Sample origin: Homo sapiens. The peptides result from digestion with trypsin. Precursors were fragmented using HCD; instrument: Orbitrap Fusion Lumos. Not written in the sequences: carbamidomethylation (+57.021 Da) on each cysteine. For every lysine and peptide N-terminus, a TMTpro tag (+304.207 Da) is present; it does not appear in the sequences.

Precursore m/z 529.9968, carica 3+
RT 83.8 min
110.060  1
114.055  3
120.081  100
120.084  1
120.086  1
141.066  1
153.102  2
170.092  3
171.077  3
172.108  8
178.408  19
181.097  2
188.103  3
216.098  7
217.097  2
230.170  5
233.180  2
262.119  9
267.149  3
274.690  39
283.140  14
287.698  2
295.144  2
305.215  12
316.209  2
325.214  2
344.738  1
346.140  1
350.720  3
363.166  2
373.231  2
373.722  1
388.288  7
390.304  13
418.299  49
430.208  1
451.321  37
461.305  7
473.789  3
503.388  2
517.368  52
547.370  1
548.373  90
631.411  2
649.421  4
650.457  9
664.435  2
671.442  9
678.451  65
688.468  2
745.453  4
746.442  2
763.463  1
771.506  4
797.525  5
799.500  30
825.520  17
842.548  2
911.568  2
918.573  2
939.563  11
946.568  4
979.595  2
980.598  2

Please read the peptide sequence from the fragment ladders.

The precursor appears at m/z 529.9968 with charge 3+; its neutral mass is 1586.969 Da.

Starting from water plus a proton (19.018), the y series reads from the C-terminus:
y1 451.321: +432.303 = K(+304.21)
y2 548.373: +97.052 = P
y3 649.421: +101.048 = T
y4 763.463: +114.042 = N
Last y -> MH+ (whole peptide): 824.51 = an unread stretch

b-ion ladder, read starting at the N-terminus, from a single proton (1.007):
b1 418.299: +417.292 = L/I with the terminal +304.21
b3 678.451: +260.152 = possibly F + L/I (order not shown)
b4 825.520: +147.069 = F
b5 939.563: +114.043 = N
Delta mass, final b ion to full peptide (MH+ minus water): 630.40 = an unread stretch

The steps fix L{260.152}FNTPK, where a mass stands for residues that they leave open. L = Leu or Ile.

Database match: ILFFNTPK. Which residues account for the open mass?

260.152 = LF (calculated 260.152)
Whole peptide: calculated 1586.968 Da, measured 1586.969.

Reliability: 0.98
Peaks accounted for: 120.081 immonium F, 188.103 NT-CO internal, 216.098 NT internal, 262.119 FN internal, 267.149 FF-CO internal, 274.690 y2++, 295.144 FF internal, 305.215 intact tag, 316.209 y3-H2O++, 325.214 y3++, 363.166 FNT internal, 373.231 y4-H2O++, 373.722 y4-NH3++, 390.304 a1+, 418.299 b1+, 451.321 y1+, 503.388 a2+, 548.373 y2+, 631.411 y3-H2O+, 649.421 y3+, 650.457 a3+, 678.451 b3+, 745.453 y4-H2O+, 746.442 y4-NH3+, 763.463 y4+, 797.525 a4+, 825.520 b4+, 911.568 a5+, 939.563 b5+